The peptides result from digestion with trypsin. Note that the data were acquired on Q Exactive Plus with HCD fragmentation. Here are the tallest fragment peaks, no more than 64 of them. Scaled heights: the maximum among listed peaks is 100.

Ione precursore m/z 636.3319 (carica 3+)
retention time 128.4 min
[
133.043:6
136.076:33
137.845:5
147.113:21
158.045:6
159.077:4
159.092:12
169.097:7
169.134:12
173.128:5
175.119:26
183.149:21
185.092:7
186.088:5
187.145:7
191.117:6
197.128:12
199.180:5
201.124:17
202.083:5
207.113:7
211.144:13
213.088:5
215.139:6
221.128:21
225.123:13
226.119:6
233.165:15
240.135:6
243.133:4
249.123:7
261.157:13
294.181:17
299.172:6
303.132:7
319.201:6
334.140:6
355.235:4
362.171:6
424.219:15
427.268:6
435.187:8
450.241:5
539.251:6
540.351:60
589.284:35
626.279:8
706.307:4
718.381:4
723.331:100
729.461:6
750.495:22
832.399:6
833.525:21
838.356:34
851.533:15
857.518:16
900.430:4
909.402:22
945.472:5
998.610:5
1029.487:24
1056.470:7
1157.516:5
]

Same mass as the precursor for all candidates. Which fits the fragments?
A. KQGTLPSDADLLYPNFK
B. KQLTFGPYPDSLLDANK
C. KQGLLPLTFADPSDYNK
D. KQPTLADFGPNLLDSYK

C, which is KQGLLPLTFADPSDYNK. Matched b and y fragment ions: 2 for A, 2 for B, 17 for C and 1 for D.

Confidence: fairly high, 90%
Peaks accounted for: 136.076 Y immonium, 147.113 y1, 183.149 LP-CO internal, 185.092 PS internal, 186.088 QG internal, 187.145 LT-CO internal, 197.128 LT-H2O internal, 211.144 LP internal, 213.088 DP internal, 215.139 LT internal, 221.128 TF-CO internal, 240.135 b2-NH3, 249.123 TF internal, 261.157 y2, 299.172 QGL internal, 319.201 b6++, 334.140 FAD internal, 362.171 y6++, 424.219 y3, 427.268 b4, 435.187 TFAD internal, 539.251 y4, 540.351 b5, 626.279 y5, 706.307 y6-NH3, 723.331 y6, 750.495 b7, 833.525 b8-H2O, 838.356 y7, 851.533 b8, 909.402 y8, 998.610 b9, 1056.470 y9, 1157.516 y10